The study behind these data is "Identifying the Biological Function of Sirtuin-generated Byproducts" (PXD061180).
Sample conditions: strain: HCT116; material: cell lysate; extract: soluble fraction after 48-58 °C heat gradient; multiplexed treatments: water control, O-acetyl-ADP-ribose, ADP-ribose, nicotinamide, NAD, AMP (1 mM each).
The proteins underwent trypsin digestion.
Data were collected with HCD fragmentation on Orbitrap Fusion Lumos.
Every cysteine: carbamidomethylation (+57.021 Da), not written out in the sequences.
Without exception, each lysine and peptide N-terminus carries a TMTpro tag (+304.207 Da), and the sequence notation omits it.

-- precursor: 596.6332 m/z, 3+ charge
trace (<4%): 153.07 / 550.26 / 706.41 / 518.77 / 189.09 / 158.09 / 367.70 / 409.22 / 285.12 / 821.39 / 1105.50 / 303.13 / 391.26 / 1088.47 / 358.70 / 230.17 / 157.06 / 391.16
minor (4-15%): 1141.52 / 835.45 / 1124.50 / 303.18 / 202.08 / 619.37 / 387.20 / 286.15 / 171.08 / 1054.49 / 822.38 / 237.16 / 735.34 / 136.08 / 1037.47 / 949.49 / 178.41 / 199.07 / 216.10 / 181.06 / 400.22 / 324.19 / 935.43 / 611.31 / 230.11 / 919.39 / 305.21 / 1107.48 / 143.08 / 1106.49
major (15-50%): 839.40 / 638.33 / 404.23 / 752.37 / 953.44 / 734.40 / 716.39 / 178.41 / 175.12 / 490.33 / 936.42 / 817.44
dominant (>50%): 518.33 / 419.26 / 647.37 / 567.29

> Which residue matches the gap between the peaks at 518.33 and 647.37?
gap=129.04; residue=glutamate (E); residue mass=129.04

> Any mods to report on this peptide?
None to report.

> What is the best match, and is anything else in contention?
NVESTNSNAYTQR
ID confidence: almost certain

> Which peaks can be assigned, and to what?
175.12 [y1], 303.18 [y2], 404.23 [y3], 567.29 [y4], 638.33 [y5], 752.37 [y6], 839.40 [y7], 953.44 [y8], 1054.49 [y9], 1141.52 [y10], 419.26 [b1], 518.33 [b2], 647.37 [b3], 734.40 [b4], 835.45 [b5], 949.49 [b6], 158.09 [y1-NH3], 286.15 [y2-NH3], 387.20 [y3-NH3], 550.26 [y4-NH3], 735.34 [y6-NH3], 821.39 [y7-H2O], 822.38 [y7-NH3], 935.43 [y8-H2O], 936.42 [y8-NH3], 1037.47 [y9-NH3], 1124.50 [y10-NH3], 716.39 [b4-H2O], 817.44 [b5-H2O], 391.26 [a1], 490.33 [a2], 619.37 [a3], 706.41 [a4], 171.08 [int ST-H2O], 189.09 [int ST], 202.08 [int NS], 216.10 [int TN], 230.11 [int TQ], 285.12 [int STN-H2O], 303.13 [int STN], 136.08 [imm. Y], 305.21 [tag ion]

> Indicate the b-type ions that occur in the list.
b1, b2, b3, b4, b5 and b6.